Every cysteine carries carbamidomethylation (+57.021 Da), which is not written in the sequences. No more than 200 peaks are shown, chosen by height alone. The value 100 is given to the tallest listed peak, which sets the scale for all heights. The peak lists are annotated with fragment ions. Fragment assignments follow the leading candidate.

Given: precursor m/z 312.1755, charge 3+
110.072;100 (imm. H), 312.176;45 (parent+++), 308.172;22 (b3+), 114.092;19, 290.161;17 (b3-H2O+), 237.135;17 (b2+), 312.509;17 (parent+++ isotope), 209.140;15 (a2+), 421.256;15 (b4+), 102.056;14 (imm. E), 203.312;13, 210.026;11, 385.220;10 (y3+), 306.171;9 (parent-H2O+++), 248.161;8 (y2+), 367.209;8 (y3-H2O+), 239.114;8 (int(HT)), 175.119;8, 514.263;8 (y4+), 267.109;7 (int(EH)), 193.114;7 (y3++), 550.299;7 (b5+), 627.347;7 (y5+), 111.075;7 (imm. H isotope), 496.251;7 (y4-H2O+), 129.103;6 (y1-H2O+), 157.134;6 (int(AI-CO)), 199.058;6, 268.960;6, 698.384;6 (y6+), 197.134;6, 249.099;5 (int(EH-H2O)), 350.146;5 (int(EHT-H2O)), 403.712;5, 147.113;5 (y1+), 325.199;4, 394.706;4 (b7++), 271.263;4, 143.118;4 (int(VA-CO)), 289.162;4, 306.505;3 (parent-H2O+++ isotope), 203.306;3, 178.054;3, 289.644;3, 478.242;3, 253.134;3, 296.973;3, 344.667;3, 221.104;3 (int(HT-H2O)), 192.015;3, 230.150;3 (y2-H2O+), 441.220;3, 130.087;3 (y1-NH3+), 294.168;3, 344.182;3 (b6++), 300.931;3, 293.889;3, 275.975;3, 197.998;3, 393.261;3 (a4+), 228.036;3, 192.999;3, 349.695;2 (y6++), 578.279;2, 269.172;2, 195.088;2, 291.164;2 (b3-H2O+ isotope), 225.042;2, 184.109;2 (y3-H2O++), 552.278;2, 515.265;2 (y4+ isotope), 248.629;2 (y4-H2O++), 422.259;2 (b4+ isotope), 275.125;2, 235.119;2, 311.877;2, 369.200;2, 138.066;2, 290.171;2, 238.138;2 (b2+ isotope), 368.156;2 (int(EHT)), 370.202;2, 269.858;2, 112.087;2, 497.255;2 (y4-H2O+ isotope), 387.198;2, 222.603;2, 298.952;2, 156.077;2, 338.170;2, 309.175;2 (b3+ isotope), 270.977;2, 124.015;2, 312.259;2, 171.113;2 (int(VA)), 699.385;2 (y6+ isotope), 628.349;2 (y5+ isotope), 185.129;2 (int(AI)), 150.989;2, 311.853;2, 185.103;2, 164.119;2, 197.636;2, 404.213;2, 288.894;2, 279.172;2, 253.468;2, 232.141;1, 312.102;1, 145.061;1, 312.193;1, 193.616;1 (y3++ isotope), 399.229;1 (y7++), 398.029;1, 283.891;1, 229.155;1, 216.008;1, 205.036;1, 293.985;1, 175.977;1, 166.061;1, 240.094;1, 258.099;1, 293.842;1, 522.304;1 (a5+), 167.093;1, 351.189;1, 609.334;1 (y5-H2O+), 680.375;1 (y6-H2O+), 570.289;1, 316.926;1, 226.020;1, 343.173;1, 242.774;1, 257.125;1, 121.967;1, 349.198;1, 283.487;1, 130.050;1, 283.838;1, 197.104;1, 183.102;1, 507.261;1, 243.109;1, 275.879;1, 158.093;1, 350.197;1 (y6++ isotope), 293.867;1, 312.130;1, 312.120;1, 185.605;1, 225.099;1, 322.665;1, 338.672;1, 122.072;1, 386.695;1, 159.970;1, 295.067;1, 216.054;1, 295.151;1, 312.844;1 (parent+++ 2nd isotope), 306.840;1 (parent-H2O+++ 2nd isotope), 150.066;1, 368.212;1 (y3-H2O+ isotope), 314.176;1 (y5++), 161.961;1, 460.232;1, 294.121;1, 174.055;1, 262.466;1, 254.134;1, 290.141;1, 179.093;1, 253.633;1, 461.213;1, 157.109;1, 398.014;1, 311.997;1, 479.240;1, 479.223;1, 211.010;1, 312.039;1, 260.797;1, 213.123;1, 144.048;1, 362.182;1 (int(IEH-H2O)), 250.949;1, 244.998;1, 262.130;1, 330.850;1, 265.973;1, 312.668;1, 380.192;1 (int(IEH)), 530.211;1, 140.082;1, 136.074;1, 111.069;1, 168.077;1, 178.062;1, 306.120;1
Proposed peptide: HVAIEHTK (confidence 99%)
Formula: C41H67N13O12 | Calculated mass: 933.5032 Da | Explained intensity: 64% | Bonds covered: 7 of 7 | Order not fixed by the main ion series: none

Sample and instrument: In terms of species, the sample is from Homo sapiens. Deep site-specific mapping of SUMO2/3 acceptor lysines in human U2OS cells using a lysine-deficient (K0) SUMO enrichment strategy, with analysis of co-modification by phosphorylation and other PTMs. Replicate preparations in several series were analysed both unfractionated and as peptide fractions. Experimental condition: strain: U2OS; material: cells; method: Q Exactive HF; fraction: F1. Peptides were generated by digestion with trypsin. The data were collected using HCD fragmentation.